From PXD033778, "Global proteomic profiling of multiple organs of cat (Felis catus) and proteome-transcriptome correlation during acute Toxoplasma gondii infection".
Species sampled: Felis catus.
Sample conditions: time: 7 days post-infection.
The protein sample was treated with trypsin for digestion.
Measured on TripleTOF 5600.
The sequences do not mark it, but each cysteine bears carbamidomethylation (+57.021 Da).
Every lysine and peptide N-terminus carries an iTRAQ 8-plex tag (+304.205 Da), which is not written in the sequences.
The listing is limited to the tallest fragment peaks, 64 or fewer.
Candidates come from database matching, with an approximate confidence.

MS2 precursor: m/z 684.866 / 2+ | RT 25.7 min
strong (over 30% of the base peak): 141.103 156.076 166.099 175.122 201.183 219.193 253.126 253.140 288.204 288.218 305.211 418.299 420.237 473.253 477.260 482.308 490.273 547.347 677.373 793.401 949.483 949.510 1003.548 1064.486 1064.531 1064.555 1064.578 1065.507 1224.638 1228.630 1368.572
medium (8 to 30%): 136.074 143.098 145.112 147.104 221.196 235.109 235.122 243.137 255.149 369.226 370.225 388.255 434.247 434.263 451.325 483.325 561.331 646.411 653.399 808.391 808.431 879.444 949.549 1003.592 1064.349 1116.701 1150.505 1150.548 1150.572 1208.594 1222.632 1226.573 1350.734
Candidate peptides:
1. DGVTMAPAFR (confident, 99%)
Modified residues: only the fixed ones
Calculated monoisotopic mass: 1367.7174 Da
Bonds covered: 7 of 9
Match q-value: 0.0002
Protein: Fibronectin type III and SPRY domain-containing protein 1 (FSD1, A0ABI8AQU7)
Protein positions: 378-387
Precursor neutral mass: 1367.717 Da
Order not fixed by the main ion series: P7-F9
Peak assignments: y9 = 949.483, y1 = 175.122, b1 = 420.237, y4-NH3 = 473.253, b4 = 677.373, b2 = 477.260, y4 = 490.273, y7 = 793.401, cleaved tag = 305.211, b5 = 808.431, b6 = 879.444